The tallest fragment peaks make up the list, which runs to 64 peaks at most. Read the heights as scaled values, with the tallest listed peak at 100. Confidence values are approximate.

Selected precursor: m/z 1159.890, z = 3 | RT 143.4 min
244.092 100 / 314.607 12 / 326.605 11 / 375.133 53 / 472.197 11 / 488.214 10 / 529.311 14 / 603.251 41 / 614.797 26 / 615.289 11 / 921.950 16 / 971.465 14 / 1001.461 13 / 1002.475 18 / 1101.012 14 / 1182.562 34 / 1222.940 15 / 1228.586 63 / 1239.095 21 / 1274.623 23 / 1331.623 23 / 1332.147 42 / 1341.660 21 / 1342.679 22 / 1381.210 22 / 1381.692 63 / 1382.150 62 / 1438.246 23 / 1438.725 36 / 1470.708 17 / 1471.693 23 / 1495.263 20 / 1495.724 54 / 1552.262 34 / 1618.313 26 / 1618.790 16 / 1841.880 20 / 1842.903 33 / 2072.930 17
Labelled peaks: [(529.311, "y4"), (1002.475, "y8"), (1228.586, "y10 +PE"), (614.797, "y10++"), (1341.660, "y11 +L"), (1470.708, "y12 +E"), (1842.903, "y16"), (921.950, "y16++"), (971.465, "y17++ +V"), (1101.012, "y19++ +QM"), (1182.562, "y20++ +Y"), (1239.095, "y21++ +I"), (1274.623, "y22++ +A"), (1332.147, "y23++ +D"), (1495.724, "y26++ +DIV"), (1552.262, "y27++ +L"), (244.092, "b2 +NE"), (375.133, "b3 +M"), (488.214, "b4 +L"), (603.251, "b5 +D"), (1001.461, "b9")]
Match: NEMLDIVDAIYQMVGN(deam)TVELPEEENTPEKR (0.80)

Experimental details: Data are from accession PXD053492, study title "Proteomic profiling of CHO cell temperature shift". Taxon: Cricetulus griseus. Conditions of this sample: strain: CHO-K1 (monoclonal antibody producing); material: cells; medium: SFM-II; treatment: 37 °C (no shift). Peptides were produced with trypsin as the protease. The fragmentation method was HCD, and the measurements were made on Orbitrap Eclipse.